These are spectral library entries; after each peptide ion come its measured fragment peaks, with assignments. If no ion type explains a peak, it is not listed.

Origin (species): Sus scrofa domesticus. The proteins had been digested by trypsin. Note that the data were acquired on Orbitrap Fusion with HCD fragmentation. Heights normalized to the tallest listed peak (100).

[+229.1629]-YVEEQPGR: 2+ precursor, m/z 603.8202
- 102.055:9 = imm. E
- 158.092:10 = y1-NH3
- 175.119:39 = y1
- 230.170:100 = whole tag
- 312.167:26 = y3-NH3
- 329.193:12 = y3
- 365.239:11 = a1
- 393.233:23 = b1
- 457.254:8 = y4
- 492.301:14 = b2
- 586.293:13 = y5
- 621.345:23 = b3
- 715.333:10 = y6
- 750.387:33 = b4
- 814.402:13 = y7
- 878.444:26 = b5
Reliability: confident, 99%

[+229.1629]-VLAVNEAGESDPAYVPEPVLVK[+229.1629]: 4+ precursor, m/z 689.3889
- 102.055:20 = imm. E
- 136.075:38 = imm. Y
- 141.102:25 = internal PA-CO
- 169.097:33 = internal PA
- 169.133:46 = internal VP-CO
- 187.071:18 = internal GE
- 197.128:19 = internal VP
- 227.102:32 = internal PE
- 230.170:55 = whole tag
- 244.092:18 = internal NE
- 310.212:18 = internal PVL
- 329.238:21 = b1
- 332.160:46 = internal PAY
- 376.275:95 = y1
- 392.778:30 = y5^2+
- 431.229:20 = internal PAYV
- 442.322:35 = b2
- 475.343:62 = y2
- 513.359:100 = b3
- 536.306:28 = internal PEPVL
- 588.427:91 = y3
- 612.427:77 = b4
- 726.470:75 = b5
- 784.547:75 = y5
- 855.512:53 = b6
- 926.549:30 = b7
- 1010.644:55 = y7
- 1314.666:20 = b11
Reliability: confident, 99%

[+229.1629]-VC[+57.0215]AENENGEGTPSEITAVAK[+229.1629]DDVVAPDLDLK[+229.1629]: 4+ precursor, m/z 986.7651
- 159.076:15 = internal GT
- 185.092:15 = internal PS
- 230.170:71 = whole tag
- 296.124:32 = internal PSE-H2O
- 314.134:25 = internal PSE
- 329.238:12 = b1
- 376.275:47 = y1
- 427.219:14 = internal PSEI
- 465.278:16 = y6^2+
- 489.268:20 = b2
- 489.360:61 = y2
- 560.305:19 = b3
- 604.386:24 = y3
- 659.356:15 = internal AK[+229.1629]DD
- 689.349:47 = b4
- 717.470:39 = y4
- 803.391:34 = b5
- 929.547:100 = y6
- 932.431:39 = b6
- 978.569:22 = y14^2+
- 1000.588:30 = y7
- 1046.483:19 = b7
- 1064.617:18 = y16^2+
- 1065.116:33 = y16^2+ isotope
- 1099.654:15 = y8
- 1232.545:18 = b9
- 1277.717:27 = y20^2+
Reliability: confident, 99%